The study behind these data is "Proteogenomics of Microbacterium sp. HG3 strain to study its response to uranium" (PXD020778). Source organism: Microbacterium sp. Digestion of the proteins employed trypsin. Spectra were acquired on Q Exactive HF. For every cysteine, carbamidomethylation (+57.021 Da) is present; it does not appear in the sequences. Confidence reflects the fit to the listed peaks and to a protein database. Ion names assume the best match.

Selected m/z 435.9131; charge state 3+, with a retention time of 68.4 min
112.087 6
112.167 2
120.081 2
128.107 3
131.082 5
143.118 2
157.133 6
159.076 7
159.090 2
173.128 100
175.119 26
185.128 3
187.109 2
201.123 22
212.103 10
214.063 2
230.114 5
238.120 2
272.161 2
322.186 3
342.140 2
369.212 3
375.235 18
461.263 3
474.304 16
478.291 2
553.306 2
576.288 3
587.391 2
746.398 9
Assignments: {"175.119": "y1", "478.291": "y3", "553.306": "y10(2+)", "201.123": "b2", "272.161": "b3", "461.263": "y3-NH3", "576.288": "y4-NH3", "746.398": "y6-NH3", "173.128": "a2", "131.082": "AS-CO internal", "157.133": "LA-CO internal", "159.076": "AS internal", "185.128": "LA internal", "212.103": "ASA-H2O internal", "230.114": "ASA internal", "112.087": "imm. R-NH3", "120.081": "imm. F"}
Candidate sequences:
#1 SLASALGLDFRR (strong)
Elemental formula: C57H96N18O17; Theoretical neutral mass: 1304.7201 Da; Precursor mass error: -2.0 ppm; Precursor neutral mass: 1304.717 Da; Order not shown by the fragments: S1-L2, S4-D9, F10-R11